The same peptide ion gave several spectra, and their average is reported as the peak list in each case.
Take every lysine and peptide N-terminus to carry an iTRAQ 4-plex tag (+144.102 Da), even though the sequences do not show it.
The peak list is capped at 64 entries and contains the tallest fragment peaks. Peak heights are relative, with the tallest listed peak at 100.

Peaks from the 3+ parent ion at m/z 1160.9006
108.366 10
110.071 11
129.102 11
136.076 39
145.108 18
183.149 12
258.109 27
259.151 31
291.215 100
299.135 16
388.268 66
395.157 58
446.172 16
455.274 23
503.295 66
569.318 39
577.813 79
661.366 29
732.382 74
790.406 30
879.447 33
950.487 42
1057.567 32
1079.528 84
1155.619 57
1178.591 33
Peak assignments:
- 291.215: y1
- 503.295: y3
- 661.366: y5
- 790.406: y6
- 1057.567: y9
- 577.813: y10²⁺
- 259.151: b1
- 455.274: b3
- 569.318: b4
- 732.382: b5
- 879.447: b6
- 950.487: b7
- 1079.528: b8
- 1178.591: b9
- 258.109: int(EQ)
- 299.135: int(PSN)
- 446.172: int(PSNM[Oxidation])
- 136.076: Imm-Y
- 145.108: cleaved tag
Best candidate: NPVNYFAEVEQIAFDPSNM[Oxidation]PPGIEASPDK (confidence 98%)
PTMs: oxidation on M19 | Formula: C150[13C]6H234N36[15N]2O50S | Calculated mass: 3479.6799 Da | Intensity explained: 78% | Order not shown by the fragments: P2-V3, E10-M19, P21-I23, A25-S26, P27-D28

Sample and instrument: Origin (species): Plasmodium falciparum. The spectra were recorded with HCD fragmentation.